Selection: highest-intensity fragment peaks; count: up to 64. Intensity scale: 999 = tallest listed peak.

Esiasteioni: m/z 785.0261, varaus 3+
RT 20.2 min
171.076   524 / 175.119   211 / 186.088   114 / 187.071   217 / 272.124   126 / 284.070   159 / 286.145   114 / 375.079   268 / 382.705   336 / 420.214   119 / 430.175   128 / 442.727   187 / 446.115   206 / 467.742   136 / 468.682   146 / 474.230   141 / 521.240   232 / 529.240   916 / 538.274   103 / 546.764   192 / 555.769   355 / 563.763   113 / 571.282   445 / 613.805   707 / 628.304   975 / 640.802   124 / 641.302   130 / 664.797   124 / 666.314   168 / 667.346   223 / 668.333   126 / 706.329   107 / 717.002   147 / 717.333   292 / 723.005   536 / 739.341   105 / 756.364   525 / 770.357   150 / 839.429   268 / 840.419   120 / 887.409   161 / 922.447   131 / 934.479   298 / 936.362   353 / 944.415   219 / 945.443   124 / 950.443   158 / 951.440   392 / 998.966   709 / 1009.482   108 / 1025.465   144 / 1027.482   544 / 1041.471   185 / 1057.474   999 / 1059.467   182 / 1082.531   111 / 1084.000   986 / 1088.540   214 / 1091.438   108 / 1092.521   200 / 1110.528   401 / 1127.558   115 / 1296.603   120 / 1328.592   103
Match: GEP(+15.99)GPGGRPGFP(+15.99)GTP(+15.99)GMQGPP(+15.99)GER - 50%; or GEP(+15.99)GPGGRP(+15.99)GFPGTP(+15.99)GMQGPP(+15.99)GER - 25%
Precursor neutral mass: 2352.056 Da
Labelled peaks for the leading candidate:
171.076 → internal-P(+15.99)G
175.119 → y1
186.088 → internal-QG
187.071 → b2
272.124 → a3
286.145 → y5++
430.175 → internal-P(+15.99)GMQ
474.230 → y4
529.240 → y10++
538.274 → internal-P(+15.99)GPGGR
571.282 → y5
628.304 → y6
664.797 → y13++
706.329 → b8-H2O
723.005 → y22+++
739.341 → y7-NH3
756.364 → y7
887.409 → y8
944.415 → y9
950.443 → y19++
998.966 → y20++
1027.482 → y21++
1057.474 → y10
1084.000 → y22++
1296.603 → b14
1328.592 → y13

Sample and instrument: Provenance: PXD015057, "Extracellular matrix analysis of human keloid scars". Species of origin: Homo sapiens. Experimental condition: material: dermis (de-epithelialized skin); extract: 0.5 M sodium chloride (loosely bound ECM fraction). The protease here was trypsin. These spectra were measured on Q Exactive.